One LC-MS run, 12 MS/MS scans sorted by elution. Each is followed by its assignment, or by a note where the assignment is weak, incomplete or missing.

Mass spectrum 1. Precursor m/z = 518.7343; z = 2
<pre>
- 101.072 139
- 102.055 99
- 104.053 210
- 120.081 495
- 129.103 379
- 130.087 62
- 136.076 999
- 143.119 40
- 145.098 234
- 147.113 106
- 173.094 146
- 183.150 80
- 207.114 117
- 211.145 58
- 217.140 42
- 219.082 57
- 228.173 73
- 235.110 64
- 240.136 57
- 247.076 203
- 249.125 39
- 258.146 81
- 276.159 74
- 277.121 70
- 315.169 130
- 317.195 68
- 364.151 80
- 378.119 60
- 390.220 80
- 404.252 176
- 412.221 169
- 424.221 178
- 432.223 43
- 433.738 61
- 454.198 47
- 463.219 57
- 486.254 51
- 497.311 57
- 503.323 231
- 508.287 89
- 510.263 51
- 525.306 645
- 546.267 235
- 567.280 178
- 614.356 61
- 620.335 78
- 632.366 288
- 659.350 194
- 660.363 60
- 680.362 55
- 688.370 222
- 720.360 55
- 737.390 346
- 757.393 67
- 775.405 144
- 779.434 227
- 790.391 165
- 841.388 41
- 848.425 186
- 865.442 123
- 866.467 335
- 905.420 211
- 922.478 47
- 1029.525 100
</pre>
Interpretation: MDMLNDAAR
Reliability: high
Theoretical neutral mass: 1035.4478 Da | Protein: Probable membrane transporter protein (C3Y92_15590, A0A4P6HPG0) | Observed mass: 1035.454 Da
Labelled peaks: y3+ +AAR = 317.195; y4+ +D = 432.223; y5+ +N = 546.267; y6+ +L = 659.350; y7+ +M = 790.391; y8+ +D = 905.420; b2+ +MD = 247.076; b3+ +M = 378.119; a2+ = 219.082; M immonium = 104.053
Likely co-fragmented peptide: KGEPLYSFEVKEK (3+, m/z 518.62): y1+ = 147.113; y2+ = 276.159; b3+ = 315.169; y3+ = 404.252; b4+ = 412.221; y4+ = 503.323; b5+ = 525.306; y5+ = 632.366; b6+ = 688.370; b7+ = 775.405; y6+ = 779.434; y7+ = 866.467; b8+ = 922.478; y8+ = 1029.525

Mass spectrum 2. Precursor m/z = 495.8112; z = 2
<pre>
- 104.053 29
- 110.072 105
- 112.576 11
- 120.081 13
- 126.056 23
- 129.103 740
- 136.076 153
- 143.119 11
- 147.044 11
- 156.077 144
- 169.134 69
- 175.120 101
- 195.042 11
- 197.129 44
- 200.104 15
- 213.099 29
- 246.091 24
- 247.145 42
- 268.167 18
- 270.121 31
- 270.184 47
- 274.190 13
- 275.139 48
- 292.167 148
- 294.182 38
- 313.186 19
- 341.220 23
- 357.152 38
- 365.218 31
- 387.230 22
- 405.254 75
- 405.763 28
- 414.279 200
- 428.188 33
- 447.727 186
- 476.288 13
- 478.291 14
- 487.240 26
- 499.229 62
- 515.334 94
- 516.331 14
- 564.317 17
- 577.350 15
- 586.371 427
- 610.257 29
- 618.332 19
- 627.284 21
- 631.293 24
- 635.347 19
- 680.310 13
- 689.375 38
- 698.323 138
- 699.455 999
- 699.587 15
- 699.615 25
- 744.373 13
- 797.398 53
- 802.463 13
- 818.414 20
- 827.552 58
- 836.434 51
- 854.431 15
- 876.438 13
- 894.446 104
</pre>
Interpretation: YKLAQLVR
Reliability: high
Theoretical neutral mass: 989.6022 Da | Protein: Phosphoribosylformylglycinamidine synthase subunit PurL (purL, A0A4P6HMW7) | Observed mass: 989.608 Da
Labelled peaks: y1+ +R = 175.120; y2+ +V = 274.190; y4+ +QL = 515.334; y5+ +A = 586.371; y6+ +L = 699.455; y7+ +K = 827.552; y7++ = 414.279; b2+ +YK = 292.167; b3+ +L = 405.254; b4+ +A = 476.288; y7-NH3++ = 405.763; b2-NH3+ = 275.139; int. AQ = 200.104; int. QLV = 341.220; Y immonium = 136.076

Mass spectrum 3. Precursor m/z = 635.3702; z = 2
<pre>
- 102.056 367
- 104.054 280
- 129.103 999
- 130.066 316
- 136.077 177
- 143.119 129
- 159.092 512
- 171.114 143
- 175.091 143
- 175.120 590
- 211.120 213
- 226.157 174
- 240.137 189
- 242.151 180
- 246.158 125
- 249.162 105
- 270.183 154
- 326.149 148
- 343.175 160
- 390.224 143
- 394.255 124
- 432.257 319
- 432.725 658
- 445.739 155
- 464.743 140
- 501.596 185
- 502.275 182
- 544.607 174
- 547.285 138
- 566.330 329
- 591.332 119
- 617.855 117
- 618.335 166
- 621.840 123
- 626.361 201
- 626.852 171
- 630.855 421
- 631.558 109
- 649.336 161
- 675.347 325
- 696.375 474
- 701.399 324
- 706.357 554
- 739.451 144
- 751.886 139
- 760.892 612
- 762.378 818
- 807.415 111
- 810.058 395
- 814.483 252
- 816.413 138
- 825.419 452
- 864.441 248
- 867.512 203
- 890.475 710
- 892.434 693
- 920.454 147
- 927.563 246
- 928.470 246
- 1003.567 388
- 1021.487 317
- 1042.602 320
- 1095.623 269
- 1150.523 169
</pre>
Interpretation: ARDIIGLQVER
Reliability: high
Theoretical neutral mass: 1268.7201 Da | Protein: Glutamyl-tRNA reductase (hemA, A0A4P6HLU0) | Observed mass: 1268.726 Da
Labelled peaks: y1+ +R = 175.120; y6+ = 701.399; y7+ +I = 814.483; y8+ +I = 927.563; y9+ +D = 1042.602; b3+ +ARD = 343.175; b6+ +IIG = 626.361; b7+ +L = 739.451; b8+ +Q = 867.512; b10+ +VE = 1095.623; b2-NH3+ = 211.120; b3-NH3+ = 326.149; p-NH3++ = 626.852; E immonium = 102.056

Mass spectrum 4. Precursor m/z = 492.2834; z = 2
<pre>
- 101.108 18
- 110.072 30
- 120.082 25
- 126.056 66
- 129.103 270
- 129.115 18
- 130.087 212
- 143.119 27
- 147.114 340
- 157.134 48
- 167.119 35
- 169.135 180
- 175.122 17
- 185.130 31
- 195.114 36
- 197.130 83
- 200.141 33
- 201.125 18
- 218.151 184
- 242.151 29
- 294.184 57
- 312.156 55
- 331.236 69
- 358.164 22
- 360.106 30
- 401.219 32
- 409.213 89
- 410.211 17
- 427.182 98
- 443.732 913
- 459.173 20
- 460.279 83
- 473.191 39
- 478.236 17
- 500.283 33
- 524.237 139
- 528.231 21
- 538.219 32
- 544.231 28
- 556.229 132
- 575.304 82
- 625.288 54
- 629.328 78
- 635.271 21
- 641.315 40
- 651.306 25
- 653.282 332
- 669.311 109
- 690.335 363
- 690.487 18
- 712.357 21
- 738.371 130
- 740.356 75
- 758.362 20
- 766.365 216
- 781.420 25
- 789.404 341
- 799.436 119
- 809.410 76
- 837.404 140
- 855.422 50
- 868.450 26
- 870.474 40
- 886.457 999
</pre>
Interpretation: LAGIEVPER
Reliability: fairly high
Theoretical neutral mass: 982.5447 Da | Protein: NADH-quinone oxidoreductase subunit D (nuoD, A0A4P6HLG8) | Observed mass: 982.552 Da
Labelled peaks: y1+ +R = 175.122; y3+ +PE = 401.219; y4+ +V = 500.283; y5+ +E = 629.328; y7+ +GI = 799.436; y8+ +A = 870.474; b2+ +LA = 185.130; b3+ +G = 242.151; y7-H2O+ = 781.420; b2-H2O+ = 167.119; a2+ = 157.134; R immonium = 129.115

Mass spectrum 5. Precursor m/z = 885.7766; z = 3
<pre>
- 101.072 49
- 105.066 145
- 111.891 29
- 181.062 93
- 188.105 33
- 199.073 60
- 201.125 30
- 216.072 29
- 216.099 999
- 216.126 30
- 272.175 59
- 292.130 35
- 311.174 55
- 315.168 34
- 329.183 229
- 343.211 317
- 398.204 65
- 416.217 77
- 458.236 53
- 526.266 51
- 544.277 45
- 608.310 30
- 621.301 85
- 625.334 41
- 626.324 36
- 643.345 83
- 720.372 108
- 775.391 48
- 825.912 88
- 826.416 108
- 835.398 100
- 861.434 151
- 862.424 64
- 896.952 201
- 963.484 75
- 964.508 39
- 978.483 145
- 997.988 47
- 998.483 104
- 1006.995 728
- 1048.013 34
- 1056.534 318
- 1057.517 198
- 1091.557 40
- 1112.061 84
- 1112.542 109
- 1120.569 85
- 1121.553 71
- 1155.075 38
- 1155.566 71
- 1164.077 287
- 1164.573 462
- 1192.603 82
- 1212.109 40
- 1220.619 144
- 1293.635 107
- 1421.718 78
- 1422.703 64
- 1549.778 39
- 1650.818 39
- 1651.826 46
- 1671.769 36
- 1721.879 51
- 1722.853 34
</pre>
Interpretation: SQISQVGYAATQQTTQKDVYDAPR
Reliability: high
Theoretical neutral mass: 2654.2936 Da | Protein: MobA/MobL protein domain-containing protein (C3Y92_20590, A0A4P6HQT9) | Observed mass: 2654.308 Da
Labelled peaks: y2+ +PR = 272.175; y3+ +A = 343.211; y4+ +D = 458.236; y5+ +Y = 621.301; y6+ +V = 720.372; y7+ +D = 835.398; y9+ +QK = 1091.557; y10+ +T = 1192.603; y12+ +QT = 1421.718; y13+ +Q = 1549.778; y13++ = 775.391; y14+ +T = 1650.818; y14++ = 825.912; y15++ +A = 861.434; y16++ +A = 896.952; y17++ +Y = 978.483; y18++ +G = 1006.995; y19++ +V = 1056.534; y20++ +Q = 1120.569; y21++ +S = 1164.077; y22++ +I = 1220.619; b2+ +SQ = 216.099; b3+ +I = 329.183; b4+ +S = 416.217; b5+ +Q = 544.277; b6+ +V = 643.345; y18-H2O++ = 997.988; y18-NH3++ = 998.483; y19-NH3++ = 1048.013; y21-H2O++ = 1155.075; y21-NH3++ = 1155.566; y22-NH3++ = 1212.109; b2-NH3+ = 199.073; b3-H2O+ = 311.174; b4-H2O+ = 398.204; b5-H2O+ = 526.266; b6-H2O+ = 625.334; b6-NH3+ = 626.324; a2+ = 188.105; int. IS = 201.125; int. GYA = 292.130; int. SQV = 315.168; Q immonium = 101.072; y14++ 13C = 826.416; y21++ 13C = 1164.573; y14+ 13C = 1651.826

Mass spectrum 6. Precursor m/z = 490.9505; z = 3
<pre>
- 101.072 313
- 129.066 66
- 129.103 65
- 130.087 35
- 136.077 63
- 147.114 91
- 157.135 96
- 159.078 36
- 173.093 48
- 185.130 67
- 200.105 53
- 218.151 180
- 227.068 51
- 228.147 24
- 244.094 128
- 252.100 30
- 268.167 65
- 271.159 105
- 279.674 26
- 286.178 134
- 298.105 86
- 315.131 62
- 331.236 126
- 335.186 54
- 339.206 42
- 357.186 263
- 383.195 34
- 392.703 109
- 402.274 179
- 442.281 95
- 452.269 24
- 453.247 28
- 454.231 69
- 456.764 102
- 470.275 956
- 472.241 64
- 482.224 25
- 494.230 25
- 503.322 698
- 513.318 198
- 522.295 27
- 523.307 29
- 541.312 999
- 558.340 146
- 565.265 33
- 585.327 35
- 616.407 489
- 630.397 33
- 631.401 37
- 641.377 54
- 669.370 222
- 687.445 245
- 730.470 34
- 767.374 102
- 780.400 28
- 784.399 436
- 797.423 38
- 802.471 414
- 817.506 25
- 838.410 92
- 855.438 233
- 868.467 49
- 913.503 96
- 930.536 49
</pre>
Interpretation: RAELAQDAITALAK
Reliability: high
Theoretical neutral mass: 1469.8202 Da | Protein: Heat resistance protein YfdX1 (C3Y92_06055, A0A4P6HIE6) | Observed mass: 1469.830 Da
Labelled peaks: y1+ +K = 147.114; y2+ +A = 218.151; y3+ +L = 331.236; y4+ +A = 402.274; y5+ +T = 503.322; y6+ +I = 616.407; y7+ +A = 687.445; y8+ +D = 802.471; y9+ +Q = 930.536; b2+ +RA = 228.147; b3+ +E = 357.186; b4+ +L = 470.275; b5+ +A = 541.312; b5++ = 271.159; b6+ +Q = 669.370; b6++ = 335.186; b7+ +D = 784.399; b7++ = 392.703; b8+ +A = 855.438; y1-H2O+ = 129.103; y1-NH3+ = 130.087; y9-NH3+ = 913.503; y9-H2O++ = 456.764; b4-H2O+ = 452.269; b4-NH3+ = 453.247; b5-H2O+ = 523.307; b7-NH3+ = 767.374; b8-NH3+ = 838.410; a4+ = 442.281; a5+ = 513.318; a6+ = 641.377; int. LA-CO = 157.135; int. TA = 173.093; int. LA = 185.130; int. AQ = 200.105; int. QD = 244.094; int. AIT-H2O = 268.167; int. AIT = 286.178; int. AQD = 315.131; Q immonium = 101.072

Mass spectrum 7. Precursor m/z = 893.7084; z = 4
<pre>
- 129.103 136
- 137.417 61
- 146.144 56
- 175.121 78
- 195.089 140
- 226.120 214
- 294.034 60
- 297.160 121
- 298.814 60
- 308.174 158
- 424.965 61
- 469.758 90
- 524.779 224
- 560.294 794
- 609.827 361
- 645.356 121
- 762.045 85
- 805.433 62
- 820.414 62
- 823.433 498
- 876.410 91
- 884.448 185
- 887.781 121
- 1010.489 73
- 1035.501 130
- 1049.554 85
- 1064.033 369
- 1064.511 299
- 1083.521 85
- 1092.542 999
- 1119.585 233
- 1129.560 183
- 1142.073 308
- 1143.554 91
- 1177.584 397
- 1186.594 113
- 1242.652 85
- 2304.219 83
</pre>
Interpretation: TPTPVQAQPQAVAVGGGSATFAHSWSVYTDKEKR
Reliability: low
Observed mass: 3570.804 Da
Labelled peaks: y1+ +R = 175.121; y18++ = 1035.501; y19++ +G = 1064.033; y20++ +G = 1092.542; y21++ +V = 1142.073; y22++ +A = 1177.584; b8+ = 823.433; b11+ +PQA = 1119.585; y20-H2O++ = 1083.521; b8-H2O+ = 805.433; int. QP = 226.120; int. AQP = 297.160

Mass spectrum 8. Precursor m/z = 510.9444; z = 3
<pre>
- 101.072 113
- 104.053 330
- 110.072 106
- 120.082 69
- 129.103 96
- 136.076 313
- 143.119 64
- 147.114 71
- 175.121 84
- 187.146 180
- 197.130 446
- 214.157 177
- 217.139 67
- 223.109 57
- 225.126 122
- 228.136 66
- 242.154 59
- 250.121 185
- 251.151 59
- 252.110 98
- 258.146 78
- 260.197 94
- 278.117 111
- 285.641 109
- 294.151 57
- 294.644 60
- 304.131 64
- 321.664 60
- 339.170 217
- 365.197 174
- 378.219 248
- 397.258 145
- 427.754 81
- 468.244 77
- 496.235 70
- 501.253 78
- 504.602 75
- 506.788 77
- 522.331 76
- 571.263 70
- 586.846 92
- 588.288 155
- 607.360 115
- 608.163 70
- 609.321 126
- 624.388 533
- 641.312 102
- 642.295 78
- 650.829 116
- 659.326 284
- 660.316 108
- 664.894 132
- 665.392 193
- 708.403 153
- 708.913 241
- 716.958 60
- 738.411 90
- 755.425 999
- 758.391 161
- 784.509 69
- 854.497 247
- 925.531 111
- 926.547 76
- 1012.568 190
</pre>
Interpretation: QLNYSAVMLNHLK
Reliability: high
Theoretical neutral mass: 1529.8024 Da | Protein: 3-octaprenyl-4-hydroxybenzoate carboxy-lyase (C3Y92_05150, A0A4P6HHQ7) | Observed mass: 1529.811 Da
Labelled peaks: y1+ +K = 147.114; y2+ +L = 260.197; y3+ +H = 397.258; y5+ +LN = 624.388; y6+ +M = 755.425; y6++ = 378.219; y7+ +V = 854.497; y7++ = 427.754; y8+ +A = 925.531; y9+ +S = 1012.568; y9++ = 506.788; b2+ +QL = 242.154; y1-H2O+ = 129.103; y5-NH3+ = 607.360; y6-NH3+ = 738.411; b2-NH3+ = 225.126; b3-NH3+ = 339.170; b4-H2O+ = 501.253; b5-H2O+ = 588.288; b6-H2O+ = 659.326; b7-H2O+ = 758.391; a1+ = 101.072; a2+ = 214.157; int. LN = 228.136; int. NY-CO = 250.121; int. HL = 251.151; int. NH = 252.110; int. SAV = 258.146; int. NY = 278.117; int. LNH = 365.197; int. MLNH = 496.235; M immonium = 104.053; H immonium = 110.072; Y immonium = 136.076

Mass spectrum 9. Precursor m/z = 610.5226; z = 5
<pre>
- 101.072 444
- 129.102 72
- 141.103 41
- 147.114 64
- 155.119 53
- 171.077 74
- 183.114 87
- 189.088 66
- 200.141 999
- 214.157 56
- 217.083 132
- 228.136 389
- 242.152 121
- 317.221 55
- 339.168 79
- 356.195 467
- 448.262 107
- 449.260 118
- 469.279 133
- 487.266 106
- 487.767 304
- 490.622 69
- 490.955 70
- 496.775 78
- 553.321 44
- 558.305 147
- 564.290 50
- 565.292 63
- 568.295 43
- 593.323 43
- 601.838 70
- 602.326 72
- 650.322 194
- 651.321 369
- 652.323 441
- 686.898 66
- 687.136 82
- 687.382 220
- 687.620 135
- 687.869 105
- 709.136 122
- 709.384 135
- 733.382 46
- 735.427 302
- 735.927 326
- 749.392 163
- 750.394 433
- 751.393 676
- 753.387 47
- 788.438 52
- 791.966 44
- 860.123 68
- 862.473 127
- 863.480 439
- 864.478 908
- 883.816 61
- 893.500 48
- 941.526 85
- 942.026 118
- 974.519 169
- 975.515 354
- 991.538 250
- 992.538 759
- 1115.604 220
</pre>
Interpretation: TDSPASQHGSAKPSDIPAALRLPVQYWR
Reliability: fairly high
Theoretical neutral mass: 3047.5577 Da | Protein: Ancillary SecYEG translocon subunit/Cell division coordinator CpoB TPR domain-containing protein (C3Y92_12335, A0A4P6HLB0) | Observed mass: 3047.577 Da
Labelled peaks: y4+ = 652.323; y5+ +V = 751.393; y11++ = 686.898; y12++ +P = 735.427; y12+++ = 490.622; y13++ +I = 791.966; y16++ +PSD = 941.526; b2+ +TD = 217.083; a2+ = 189.088; Q immonium = 101.072; y12+++ 13C = 490.955; y12++ 13C = 735.927; y16++ 13C = 942.026
Likely co-fragmented peptide: NLQLVSDMGLK (2+, m/z 609.34): y1+ = 147.114; b2+ = 228.136; y3+ = 317.221; b3+ = 356.195; y4+ = 448.262; b4+ = 469.279; y6+ = 650.322; y7+ = 749.392; y8+ = 862.473

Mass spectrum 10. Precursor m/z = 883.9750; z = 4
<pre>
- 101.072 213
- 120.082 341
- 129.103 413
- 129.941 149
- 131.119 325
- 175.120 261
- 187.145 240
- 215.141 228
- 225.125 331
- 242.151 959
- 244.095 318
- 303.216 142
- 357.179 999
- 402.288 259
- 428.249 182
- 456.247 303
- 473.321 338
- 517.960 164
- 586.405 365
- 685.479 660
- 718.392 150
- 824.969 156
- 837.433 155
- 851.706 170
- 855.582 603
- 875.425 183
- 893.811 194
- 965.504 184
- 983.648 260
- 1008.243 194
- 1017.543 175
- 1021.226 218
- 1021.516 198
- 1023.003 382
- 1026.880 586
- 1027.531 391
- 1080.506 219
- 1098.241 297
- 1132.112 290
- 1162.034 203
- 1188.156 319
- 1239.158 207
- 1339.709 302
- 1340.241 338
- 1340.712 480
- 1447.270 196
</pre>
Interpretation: LQDVGQTIDSTINDKNAAFFDQQQGIVIAVKR
Reliability: fairly high
Theoretical neutral mass: 3531.8322 Da | Protein: Acriflavine resistance protein B (C3Y92_12860, A0A4P6HRX9) | Observed mass: 3531.871 Da
Labelled peaks: y1+ +R = 175.120; y2+ +K = 303.216; y3+ +V = 402.288; y4+ +A = 473.321; y5+ +I = 586.405; y6+ +V = 685.479; y8+ +GI = 855.582; y9+ +Q = 983.648; y14++ = 824.969; y21++ = 1188.156; y24++ +DST = 1339.709; b2+ +LQ = 242.151; b3+ +D = 357.179; b4+ +V = 456.247; b2-NH3+ = 225.125; int. TI-CO = 187.145; int. TI = 215.141; int. QD = 244.095; Q immonium = 101.072; F immonium = 120.082

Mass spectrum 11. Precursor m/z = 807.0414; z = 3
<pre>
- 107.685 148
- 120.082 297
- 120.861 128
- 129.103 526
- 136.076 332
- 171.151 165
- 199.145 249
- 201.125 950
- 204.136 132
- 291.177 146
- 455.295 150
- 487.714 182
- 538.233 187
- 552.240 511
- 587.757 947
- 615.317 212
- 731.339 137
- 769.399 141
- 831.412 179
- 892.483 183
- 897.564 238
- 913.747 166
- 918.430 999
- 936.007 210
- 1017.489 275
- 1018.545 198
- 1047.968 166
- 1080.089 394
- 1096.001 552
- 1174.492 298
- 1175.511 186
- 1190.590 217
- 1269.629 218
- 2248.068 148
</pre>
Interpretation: DIPEEERDFAEAVSTDYFTGK
Reliability: fairly high
Theoretical neutral mass: 2418.0863 Da | Protein: RimK family alpha-L-glutamate ligase (C3Y92_10880, A0A4P6HR09) | Observed mass: 2418.102 Da
Labelled peaks: y2+ +GK = 204.136; y5+ +YFT = 615.317; y8+ +STD = 918.430; y9+ +V = 1017.489; y19++ = 1096.001; y1-H2O+ = 129.103; a2+ = 201.125; F immonium = 120.082; Y immonium = 136.076

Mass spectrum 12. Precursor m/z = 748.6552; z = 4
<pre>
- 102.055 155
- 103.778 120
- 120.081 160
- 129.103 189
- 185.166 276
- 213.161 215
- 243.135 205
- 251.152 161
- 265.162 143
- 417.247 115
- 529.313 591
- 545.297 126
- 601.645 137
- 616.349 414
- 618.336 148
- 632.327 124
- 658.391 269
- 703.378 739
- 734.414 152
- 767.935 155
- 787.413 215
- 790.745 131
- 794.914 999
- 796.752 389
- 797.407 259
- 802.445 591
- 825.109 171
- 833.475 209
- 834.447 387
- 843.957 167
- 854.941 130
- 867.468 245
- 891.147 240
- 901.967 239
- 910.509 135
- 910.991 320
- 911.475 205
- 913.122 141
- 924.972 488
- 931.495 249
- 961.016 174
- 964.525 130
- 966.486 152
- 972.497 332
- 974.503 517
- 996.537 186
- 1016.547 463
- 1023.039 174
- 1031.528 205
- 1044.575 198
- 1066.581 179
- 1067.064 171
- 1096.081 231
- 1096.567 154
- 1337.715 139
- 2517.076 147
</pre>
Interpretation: HLGALLEVDEIFHNPYVLEVSSPGLSR
Reliability: fairly high
Theoretical neutral mass: 2990.5502 Da | Protein: Ribosome maturation factor RimP (rimP, A0A4P6HIA5) | Observed mass: 2990.592 Da
Labelled peaks: y5+ = 529.313; y5++ = 265.162; y6+ +S = 616.349; y7+ +S = 703.378; y8+ +V = 802.445; y9+ +E = 931.495; y10+ +L = 1044.575; b2+ +HL = 251.152; b8++ = 417.247; b12+ = 1337.715; b14++ +HN = 794.914; b16++ +PY = 924.972; b17++ +V = 974.503; int. VL-CO = 185.166; int. VL = 213.161; int. LE = 243.135; E immonium = 102.055; F immonium = 120.081

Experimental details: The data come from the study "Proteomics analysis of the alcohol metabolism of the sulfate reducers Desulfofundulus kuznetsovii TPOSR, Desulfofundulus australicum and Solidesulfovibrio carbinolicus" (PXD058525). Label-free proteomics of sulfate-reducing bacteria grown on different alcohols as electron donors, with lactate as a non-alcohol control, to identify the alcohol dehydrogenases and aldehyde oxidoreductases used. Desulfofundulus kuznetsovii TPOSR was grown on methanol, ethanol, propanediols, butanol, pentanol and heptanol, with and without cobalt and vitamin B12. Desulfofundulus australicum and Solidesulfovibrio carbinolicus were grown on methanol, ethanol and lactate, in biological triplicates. Sample details: material: cells; genotype: wild type; treatment: electron donor: ethanol; dose: 20 mM; medium: sulfate basal medium with cobalt and vitamin B12; time: mid-exponential phase. Proteins were subjected to digestion with trypsin. The instrument in this experiment was Orbitrap Exploris 480; ions were fragmented by HCD.